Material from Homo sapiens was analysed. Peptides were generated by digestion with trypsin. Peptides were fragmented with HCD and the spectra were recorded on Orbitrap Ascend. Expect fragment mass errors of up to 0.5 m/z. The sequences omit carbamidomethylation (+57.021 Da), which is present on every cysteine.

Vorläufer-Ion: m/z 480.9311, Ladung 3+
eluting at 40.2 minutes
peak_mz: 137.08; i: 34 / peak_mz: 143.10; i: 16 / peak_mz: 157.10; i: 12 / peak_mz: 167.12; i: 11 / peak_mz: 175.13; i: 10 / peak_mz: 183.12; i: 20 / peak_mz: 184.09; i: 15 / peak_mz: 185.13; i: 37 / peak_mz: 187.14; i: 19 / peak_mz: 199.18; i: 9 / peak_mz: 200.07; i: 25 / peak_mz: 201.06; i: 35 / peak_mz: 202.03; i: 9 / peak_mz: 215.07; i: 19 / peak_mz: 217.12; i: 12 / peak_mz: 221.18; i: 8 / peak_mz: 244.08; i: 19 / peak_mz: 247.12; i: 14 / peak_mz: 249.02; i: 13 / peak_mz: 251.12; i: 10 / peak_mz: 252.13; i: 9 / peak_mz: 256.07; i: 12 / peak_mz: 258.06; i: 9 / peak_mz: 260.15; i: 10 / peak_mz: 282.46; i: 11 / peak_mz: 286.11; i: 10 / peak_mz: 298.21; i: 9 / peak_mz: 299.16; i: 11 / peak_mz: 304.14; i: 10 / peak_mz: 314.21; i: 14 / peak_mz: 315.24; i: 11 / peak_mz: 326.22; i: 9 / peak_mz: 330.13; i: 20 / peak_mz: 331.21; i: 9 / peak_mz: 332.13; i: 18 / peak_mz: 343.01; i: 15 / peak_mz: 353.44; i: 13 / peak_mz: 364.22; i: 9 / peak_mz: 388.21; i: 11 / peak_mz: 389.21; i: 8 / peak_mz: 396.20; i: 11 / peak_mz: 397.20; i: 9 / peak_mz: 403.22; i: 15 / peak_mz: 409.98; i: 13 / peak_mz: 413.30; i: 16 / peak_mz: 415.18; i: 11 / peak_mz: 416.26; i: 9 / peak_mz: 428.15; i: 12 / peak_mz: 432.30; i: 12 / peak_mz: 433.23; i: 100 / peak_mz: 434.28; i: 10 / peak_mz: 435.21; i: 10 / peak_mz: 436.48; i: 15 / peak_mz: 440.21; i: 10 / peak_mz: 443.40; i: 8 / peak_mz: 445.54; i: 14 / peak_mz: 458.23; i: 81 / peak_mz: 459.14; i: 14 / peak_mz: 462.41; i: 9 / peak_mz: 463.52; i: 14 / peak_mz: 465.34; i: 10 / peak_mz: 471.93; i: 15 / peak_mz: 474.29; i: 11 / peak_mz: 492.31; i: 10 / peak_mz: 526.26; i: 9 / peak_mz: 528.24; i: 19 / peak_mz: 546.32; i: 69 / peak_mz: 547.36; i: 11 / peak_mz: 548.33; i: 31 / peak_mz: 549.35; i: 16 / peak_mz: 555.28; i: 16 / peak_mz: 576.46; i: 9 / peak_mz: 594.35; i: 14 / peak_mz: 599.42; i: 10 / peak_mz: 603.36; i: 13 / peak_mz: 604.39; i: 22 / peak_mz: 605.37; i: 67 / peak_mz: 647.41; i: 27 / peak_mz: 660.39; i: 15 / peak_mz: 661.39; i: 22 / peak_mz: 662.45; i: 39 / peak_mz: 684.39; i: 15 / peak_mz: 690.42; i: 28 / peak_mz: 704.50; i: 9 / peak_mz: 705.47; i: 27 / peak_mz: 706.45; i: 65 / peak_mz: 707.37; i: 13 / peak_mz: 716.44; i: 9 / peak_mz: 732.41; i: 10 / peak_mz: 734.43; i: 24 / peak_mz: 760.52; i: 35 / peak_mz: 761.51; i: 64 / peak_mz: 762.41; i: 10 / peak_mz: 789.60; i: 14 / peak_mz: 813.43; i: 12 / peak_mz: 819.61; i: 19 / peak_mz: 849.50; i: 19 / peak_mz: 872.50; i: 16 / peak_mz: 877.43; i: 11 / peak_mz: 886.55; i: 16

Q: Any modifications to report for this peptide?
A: Yes. What should be reported: a heavy SILAC label on K2 and a heavy SILAC label on R12.

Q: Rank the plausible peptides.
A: IK[+8.0142]NEVDSTLTFR[+10.0083]
Estimated confidence: secure, 99%

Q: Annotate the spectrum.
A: 185.13 = y_1; 314.21 = y_2-18; 332.13 = y_2; 364.22 = b_3; 433.23 = y_3; 434.28 = y_3 13C; 546.32 = y_4; 547.36 = y_4 13C; 555.28 = b_10^2; 647.41 = y_5; 734.43 = y_6; 849.50 = y_7

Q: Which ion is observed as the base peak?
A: What appears at m/z 433.23 is y_3, namely the last 3 residues (TFR), charge 1+.

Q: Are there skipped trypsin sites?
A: Missed cleavages: none.

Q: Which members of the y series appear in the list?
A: y1, y2, y3, y4, y5, y6 and y7.

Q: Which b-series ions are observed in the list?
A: b3 and b10.